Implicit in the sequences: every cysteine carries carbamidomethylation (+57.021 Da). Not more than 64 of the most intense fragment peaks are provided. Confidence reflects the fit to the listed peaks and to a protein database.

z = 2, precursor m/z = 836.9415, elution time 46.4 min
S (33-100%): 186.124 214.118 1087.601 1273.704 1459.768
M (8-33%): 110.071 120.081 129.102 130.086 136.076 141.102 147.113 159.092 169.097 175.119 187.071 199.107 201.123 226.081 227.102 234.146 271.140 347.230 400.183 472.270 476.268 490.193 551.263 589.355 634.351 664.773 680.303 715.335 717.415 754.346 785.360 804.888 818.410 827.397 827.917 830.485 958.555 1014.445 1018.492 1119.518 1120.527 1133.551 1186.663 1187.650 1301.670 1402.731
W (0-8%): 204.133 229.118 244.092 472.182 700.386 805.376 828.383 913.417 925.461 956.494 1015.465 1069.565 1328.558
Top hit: NVGESVEQIQLEISK
Confidence: high
Molecular formula: C71H121N19O27 | Backbone bonds with an ion: 13 of 14 | Measured neutral mass: 1671.868 Da | Termini: one end was not made by the enzyme | Order taken from the database: N1-V2
Fragment annotation: 129.102 is y1-H2O | 130.086 is y1-NH3 | 147.113 is y1 | 186.124 is a2 | 187.071 is internal-GE | 201.123 is internal-IS | 214.118 is b2 | 229.118 is internal-VE | 234.146 is y2 | 271.140 is b3 | 347.230 is y3 | 400.183 is b4 | 476.268 is y4 | 589.355 is y5 | 700.386 is y6-NH3 | 715.335 is b7 | 717.415 is y6 | 830.485 is y7 | 958.555 is y8 | 1087.601 is y9 | 1186.663 is y10 | 1273.704 is y11 | 1402.731 is y12 | 1459.768 is y13

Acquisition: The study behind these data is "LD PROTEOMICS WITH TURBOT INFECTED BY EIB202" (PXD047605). The origin of the sample is Scophthalmus maximus. Sample details: material: liver lipid droplets; time: 48 hours post-injection; treatment: PBS injection (control). Digested with trypsin. Acquisition: HCD on Q Exactive HF.